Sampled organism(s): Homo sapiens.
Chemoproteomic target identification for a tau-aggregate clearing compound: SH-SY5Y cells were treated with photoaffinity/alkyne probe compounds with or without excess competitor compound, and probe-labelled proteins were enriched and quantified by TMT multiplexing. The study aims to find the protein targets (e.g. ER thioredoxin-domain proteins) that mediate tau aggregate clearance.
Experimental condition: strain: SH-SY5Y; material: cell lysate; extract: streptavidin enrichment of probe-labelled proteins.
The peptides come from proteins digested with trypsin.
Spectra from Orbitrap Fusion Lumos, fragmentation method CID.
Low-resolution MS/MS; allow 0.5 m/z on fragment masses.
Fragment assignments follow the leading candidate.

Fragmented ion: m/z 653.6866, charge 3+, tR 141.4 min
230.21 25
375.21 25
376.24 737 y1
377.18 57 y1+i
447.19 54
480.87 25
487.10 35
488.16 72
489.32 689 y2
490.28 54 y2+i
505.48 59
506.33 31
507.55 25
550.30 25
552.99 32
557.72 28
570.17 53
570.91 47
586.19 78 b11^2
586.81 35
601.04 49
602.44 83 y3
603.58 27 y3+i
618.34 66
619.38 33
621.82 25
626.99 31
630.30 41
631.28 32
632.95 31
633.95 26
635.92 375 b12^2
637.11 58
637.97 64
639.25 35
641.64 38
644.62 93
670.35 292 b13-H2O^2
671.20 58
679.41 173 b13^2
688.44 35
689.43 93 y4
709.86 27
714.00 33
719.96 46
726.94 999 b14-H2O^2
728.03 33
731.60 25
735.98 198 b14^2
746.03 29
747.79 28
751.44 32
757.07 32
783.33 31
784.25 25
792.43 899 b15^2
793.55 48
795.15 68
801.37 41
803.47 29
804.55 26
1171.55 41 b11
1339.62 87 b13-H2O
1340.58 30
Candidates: {"YGAATANYMEVVSLLK[TMT6plex]": 0.90}
Calculated mass: 1958.0386 Da
Bond coverage: 5 of 15
Precursor neutral mass: 1958.038 Da
Residues the ladder does not order: Y1-V11